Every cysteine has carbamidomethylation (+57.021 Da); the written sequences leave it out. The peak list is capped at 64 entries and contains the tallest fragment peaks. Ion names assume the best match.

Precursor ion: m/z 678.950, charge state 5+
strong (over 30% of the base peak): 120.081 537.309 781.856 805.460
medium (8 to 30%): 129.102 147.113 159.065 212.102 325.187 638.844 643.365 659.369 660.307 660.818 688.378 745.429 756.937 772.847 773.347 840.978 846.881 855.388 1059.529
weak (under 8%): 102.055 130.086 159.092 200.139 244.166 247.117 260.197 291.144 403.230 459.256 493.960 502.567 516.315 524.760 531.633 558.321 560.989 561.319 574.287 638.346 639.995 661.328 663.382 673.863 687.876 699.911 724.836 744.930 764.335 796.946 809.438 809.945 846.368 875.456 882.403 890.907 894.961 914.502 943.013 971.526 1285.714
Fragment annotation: y1 147.11; y2 260.20; y11 1285.71; y11^2 643.37; y12^2 699.91; y13^2 756.94; y14^2 805.46; y14^3 537.31; y15^2 840.98; y15^3 560.99; y16^2 914.50; y17^2 943.01; y18^2 971.53; b12^2 660.82; y1-H2O 129.10; y1-NH3 130.09; y14-NH3^2 796.95; b15-H2O^2 773.35; b16-H2O^2 846.88; b17-H2O^2 882.40; int. PN 212.10; int. PNI 325.19; immonium E 102.06; immonium F 120.08; y15^3 13C 561.32
Candidate: (ac)-EKYGKDATNVGDEGGFAPNILENKEGLELLK
Confidence in the match: very likely, 90%
Other candidates: none
Chemical formula: C149H236N38O52 | Bond coverage: 11 of 30 | Organism: Homo sapiens

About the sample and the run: In terms of species, the sample is from Homo sapiens. Enzymatic digestion was performed using trypsin. Note that fragmentation was by HCD.